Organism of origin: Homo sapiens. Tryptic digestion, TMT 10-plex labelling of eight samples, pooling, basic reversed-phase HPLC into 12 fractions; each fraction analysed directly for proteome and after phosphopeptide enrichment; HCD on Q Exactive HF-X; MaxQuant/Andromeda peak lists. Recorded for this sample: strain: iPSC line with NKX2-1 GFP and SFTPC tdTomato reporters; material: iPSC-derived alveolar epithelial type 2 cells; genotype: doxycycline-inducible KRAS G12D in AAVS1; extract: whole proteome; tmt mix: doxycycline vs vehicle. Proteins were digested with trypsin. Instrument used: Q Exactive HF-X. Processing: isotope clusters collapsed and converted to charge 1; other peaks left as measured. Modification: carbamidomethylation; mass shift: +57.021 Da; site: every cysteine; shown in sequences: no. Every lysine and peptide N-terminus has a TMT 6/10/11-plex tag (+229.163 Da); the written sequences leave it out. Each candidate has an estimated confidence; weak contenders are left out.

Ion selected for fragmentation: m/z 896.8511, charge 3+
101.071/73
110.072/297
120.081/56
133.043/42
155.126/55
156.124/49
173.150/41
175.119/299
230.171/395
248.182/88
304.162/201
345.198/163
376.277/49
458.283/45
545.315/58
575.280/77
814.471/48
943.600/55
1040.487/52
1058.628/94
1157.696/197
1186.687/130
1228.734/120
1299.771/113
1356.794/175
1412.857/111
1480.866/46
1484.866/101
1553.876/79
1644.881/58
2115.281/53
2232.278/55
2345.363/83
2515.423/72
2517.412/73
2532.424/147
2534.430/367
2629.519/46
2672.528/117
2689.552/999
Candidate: DLSLEEIQKKLEAAEER
Posterior probability: 90%
Other candidates: nothing close
PTMs: only the fixed ones | Calculated monoisotopic mass: 2687.5314 Da | Mass error: +0.0 ppm
Peak identities: y1 +R 175.119 | y2 +E 304.162 | y5 +AAE 575.280 | b1 +D 345.198 | b2 +L 458.283 | b3 +S 545.315 | immonium Q 101.071 | cleaved tag 230.171